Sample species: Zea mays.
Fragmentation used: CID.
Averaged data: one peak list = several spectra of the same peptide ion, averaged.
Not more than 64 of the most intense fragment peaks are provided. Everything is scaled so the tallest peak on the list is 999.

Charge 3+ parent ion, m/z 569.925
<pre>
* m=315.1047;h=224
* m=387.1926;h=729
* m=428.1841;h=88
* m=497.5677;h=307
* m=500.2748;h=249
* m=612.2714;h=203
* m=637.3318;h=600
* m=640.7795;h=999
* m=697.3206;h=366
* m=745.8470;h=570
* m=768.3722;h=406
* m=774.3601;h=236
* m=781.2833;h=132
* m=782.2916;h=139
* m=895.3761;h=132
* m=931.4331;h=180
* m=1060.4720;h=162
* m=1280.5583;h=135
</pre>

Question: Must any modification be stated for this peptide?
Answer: Yes - carbamidomethylation on C1.

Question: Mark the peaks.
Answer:
640.78 y10++
387.19 y3
637.33 y5
745.85 y12++
768.37 y6
697.32 y11++
497.57 y12+++
500.27 y4
774.36 y13++
315.10 b3
612.27 y9++
931.43 y7
1060.47 y8
1280.56 y10
428.18 b4

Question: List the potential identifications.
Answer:
- C[+57.0215]GPIGYEYMHIPDR (0.99)